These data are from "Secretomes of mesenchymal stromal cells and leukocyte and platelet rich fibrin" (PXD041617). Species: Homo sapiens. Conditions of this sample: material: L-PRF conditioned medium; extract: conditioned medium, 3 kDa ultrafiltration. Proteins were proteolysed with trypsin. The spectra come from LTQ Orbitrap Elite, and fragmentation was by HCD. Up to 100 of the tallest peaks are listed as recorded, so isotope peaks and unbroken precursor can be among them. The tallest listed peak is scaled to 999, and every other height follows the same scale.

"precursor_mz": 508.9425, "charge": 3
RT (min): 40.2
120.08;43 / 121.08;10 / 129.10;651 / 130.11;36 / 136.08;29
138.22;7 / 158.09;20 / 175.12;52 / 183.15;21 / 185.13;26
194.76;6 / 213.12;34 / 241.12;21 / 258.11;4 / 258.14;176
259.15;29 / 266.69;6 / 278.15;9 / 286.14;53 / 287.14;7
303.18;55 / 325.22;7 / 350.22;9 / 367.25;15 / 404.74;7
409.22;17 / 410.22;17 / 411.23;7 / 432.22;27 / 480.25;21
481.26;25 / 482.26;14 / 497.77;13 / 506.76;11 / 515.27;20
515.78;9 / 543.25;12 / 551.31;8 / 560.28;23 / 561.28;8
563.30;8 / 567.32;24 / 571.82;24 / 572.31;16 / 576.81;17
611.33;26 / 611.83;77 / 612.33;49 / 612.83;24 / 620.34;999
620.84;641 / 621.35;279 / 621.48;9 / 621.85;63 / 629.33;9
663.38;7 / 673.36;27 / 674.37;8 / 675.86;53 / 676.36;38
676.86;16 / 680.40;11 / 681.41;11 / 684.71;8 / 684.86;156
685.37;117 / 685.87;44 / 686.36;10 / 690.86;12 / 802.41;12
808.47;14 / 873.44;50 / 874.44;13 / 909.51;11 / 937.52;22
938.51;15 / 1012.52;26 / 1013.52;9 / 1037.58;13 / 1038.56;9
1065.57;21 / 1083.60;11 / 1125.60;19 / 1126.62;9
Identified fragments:
mz,ion
175.12,y1 +R
303.18,y3 +GA
432.22,y4 +E
560.28,y5 +Q
673.36,y6 +L
802.41,y7 +E
873.44,y8 +A
515.27,y9^2 +R
571.82,y10^2 +L
620.34,y11^2 +P
684.86,y12^2 +E
286.14,b2 +[Carbamidomethyl]-VE
611.83,b10^2
675.86,b12^2 +GA
158.09,y1-17
543.25,y5-17
1012.52,y9-17
506.76,y9-17^2
1125.60,y10-17
563.30,y10-17^2
611.33,y11-18^2
129.10,a1
258.14,a2
367.25,int(PLR)
567.32,int(PLRAE)
130.11,a1 13C
259.15,a2 13C
287.14,b2 13C
515.78,y9^2 13C
561.28,y5 13C
612.33,b10^2 13C
612.83,b10^2 13C2
620.84,y11^2 13C
621.35,y11^2 13C2
621.85,y11^2 13C3
676.36,b12^2 13C
676.86,b12^2 13C2
685.37,y12^2 13C
685.87,y12^2 13C2
686.36,y12^2 13C3
874.44,y8 13C
1013.52,y9-17 13C
Assignment: [Carbamidomethyl]-VEPLRAELQEGAR, fairly confident
Modified residues: carbamidomethylation on the N-terminus
Theoretical neutral mass: 1523.8056 Da
Precursor mass error: +0.0 ppm
Matched intensity: 87%
Bonds covered: 11 of 12
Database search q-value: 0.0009
Neutral mass: 1523.806 Da